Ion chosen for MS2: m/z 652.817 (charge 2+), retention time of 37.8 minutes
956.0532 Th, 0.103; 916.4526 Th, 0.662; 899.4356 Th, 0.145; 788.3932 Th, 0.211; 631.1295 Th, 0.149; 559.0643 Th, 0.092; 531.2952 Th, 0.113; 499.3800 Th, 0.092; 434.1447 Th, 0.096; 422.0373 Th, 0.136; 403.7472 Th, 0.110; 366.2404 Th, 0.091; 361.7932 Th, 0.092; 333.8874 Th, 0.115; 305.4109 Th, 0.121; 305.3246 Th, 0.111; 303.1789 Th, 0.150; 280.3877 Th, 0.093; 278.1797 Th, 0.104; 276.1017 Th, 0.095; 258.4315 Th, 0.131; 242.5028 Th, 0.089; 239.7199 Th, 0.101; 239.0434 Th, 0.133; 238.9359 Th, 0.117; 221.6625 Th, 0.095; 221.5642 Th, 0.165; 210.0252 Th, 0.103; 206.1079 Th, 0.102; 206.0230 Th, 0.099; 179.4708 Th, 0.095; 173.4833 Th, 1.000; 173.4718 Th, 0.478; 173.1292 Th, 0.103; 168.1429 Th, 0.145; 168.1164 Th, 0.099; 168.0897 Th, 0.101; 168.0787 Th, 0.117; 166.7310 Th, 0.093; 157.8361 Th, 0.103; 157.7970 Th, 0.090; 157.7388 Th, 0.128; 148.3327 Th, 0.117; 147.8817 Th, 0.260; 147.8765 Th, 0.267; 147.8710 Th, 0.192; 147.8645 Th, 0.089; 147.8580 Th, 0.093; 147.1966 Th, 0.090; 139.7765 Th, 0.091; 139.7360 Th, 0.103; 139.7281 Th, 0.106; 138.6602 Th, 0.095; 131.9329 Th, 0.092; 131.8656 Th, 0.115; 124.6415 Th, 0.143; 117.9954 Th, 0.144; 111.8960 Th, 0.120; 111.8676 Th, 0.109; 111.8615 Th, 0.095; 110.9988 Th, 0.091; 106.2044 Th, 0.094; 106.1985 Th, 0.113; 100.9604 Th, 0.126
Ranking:
* GMSIQDAAVEGAR | 0.90
PTMs: none | Explained intensity: 13% | Protein: AcrB/AcrD/AcrF family protein (DVU_3248, Q725M1) | Position in protein: 954-966 | Protein's organism: Nitratidesulfovibrio vulgaris | Observed mass: 1303.619 Da | Residues whose order the peaks leave open: G1-S3, D6-A8, V9-E10, G11-R13
Fragment assignments: 916.4526 y9, 788.3932 y8, 303.1789 y3, 531.2952 y5, 276.1017 b3

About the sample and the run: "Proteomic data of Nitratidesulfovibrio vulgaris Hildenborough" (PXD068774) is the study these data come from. The origin of the sample is Nitratidesulfovibrio vulgaris str. Hildenborough. enzyme=trypsin. The instrument was Orbitrap Fusion, and the fragmentation method was HCD.